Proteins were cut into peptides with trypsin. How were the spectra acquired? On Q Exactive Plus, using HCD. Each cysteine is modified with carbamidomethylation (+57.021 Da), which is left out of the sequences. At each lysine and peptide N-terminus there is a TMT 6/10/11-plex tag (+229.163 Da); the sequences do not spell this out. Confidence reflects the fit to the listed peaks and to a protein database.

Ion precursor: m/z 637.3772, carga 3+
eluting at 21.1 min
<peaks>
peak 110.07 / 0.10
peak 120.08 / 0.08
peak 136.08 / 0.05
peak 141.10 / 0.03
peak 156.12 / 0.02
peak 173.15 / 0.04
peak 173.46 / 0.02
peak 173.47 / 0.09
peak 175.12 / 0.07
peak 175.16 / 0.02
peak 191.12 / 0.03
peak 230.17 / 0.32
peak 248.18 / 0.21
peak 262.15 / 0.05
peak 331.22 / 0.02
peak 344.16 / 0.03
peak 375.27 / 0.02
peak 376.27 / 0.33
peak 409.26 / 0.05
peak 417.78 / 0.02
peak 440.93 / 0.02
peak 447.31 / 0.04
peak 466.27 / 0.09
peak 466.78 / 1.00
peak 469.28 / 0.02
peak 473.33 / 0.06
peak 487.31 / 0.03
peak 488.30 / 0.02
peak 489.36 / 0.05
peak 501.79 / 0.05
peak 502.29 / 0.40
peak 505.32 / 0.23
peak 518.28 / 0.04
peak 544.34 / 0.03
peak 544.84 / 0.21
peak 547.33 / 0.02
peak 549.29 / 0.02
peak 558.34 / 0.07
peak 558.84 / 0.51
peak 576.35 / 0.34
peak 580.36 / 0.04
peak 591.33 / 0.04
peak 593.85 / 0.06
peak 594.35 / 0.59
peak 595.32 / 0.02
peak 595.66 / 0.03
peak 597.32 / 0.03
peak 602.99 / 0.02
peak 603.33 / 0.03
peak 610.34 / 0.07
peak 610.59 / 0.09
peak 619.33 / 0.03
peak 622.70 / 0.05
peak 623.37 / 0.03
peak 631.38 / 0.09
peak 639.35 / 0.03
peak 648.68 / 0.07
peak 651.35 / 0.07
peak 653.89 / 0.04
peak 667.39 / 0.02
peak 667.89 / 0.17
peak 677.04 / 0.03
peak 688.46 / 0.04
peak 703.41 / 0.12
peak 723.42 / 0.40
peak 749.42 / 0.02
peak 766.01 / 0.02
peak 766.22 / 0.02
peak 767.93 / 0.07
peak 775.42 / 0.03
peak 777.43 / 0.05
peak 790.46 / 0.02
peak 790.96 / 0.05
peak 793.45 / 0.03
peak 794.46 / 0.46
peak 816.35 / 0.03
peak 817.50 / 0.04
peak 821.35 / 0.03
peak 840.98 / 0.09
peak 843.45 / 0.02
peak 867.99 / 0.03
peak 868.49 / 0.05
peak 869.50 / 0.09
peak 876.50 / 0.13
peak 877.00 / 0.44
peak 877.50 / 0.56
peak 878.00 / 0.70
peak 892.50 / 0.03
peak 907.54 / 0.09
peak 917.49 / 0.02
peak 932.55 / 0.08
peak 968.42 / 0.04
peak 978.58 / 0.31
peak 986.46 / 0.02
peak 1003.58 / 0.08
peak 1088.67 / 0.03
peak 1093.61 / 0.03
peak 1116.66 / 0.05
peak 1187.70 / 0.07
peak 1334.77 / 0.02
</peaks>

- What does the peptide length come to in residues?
  Peptide length = 11 residues.

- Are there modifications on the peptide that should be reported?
  No.

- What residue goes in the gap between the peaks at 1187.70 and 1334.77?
  Peak-to-peak difference 147.07; matches phenylalanine (F), residue mass 147.07.

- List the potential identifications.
  TKEDAIAFAEK
Est. probability: 99%

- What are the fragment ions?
  b4++ 466.78, b7++ 594.35, b6++ 558.84, y5 794.46, b5++ 502.29, y4 723.42, y3 576.35, y1 376.27, intact tag 230.17, y7 978.58, y2 505.32, b8++ 667.89, b9++ 703.41, prec-H2O+++ 631.38, y6 907.54, imm F 120.08, b4 932.55, b5 1003.58, y3-H2O 558.34, b7 1187.70, b10++ 767.93, b6 1116.66, b3++ 409.26, y5-NH3 777.43, y10++ M+1 790.96, y2-H2O 487.31, y8 1093.61, a6 1088.67, y10++ 790.46, b8 1334.77, b1 331.22

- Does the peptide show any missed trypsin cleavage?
  1, namely after K2.

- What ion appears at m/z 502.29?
  m/z 502.29: b5++, the first 5 residues (TKEDA), charge 2+.